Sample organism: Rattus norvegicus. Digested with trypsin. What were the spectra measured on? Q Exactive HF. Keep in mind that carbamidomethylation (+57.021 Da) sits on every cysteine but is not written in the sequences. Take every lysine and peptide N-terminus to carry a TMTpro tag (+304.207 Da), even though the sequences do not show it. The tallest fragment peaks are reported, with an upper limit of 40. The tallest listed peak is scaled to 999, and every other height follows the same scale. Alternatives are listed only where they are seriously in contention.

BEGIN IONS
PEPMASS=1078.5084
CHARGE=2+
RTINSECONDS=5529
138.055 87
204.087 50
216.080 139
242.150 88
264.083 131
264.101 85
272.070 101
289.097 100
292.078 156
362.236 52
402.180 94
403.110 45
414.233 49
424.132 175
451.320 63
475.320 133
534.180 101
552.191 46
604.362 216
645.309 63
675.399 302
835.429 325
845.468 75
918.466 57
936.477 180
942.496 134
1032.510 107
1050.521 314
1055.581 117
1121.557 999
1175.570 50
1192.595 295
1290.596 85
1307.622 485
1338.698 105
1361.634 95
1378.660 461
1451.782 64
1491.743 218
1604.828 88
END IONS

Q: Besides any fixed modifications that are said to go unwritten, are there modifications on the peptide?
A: No.

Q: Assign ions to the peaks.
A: 1121.56: b8, 1307.62: b10, 1378.66: b11, 835.43: b5, 1050.52: b7, 675.40: b4, 1192.60: b9, 1491.74: b12, 604.36: b3, 936.48: b6, 424.13: y3, 292.08: int. CM, 475.32: b2, 264.08: int. CM-CO, 1032.51: b7-H2O, 534.18: y4-H2O, 289.10: int. QC, 1361.63: b11-NH3, 402.18: int. LQC, 1604.83: b13, 242.15: int. LQ, 1290.60: b10-NH3, 264.10: y2, 918.47: b6-H2O, 362.24: b1, 1175.57: b9-NH3, 552.19: y4

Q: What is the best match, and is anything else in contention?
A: GIEACTNAADALLQCMN
How sure: confident, 99%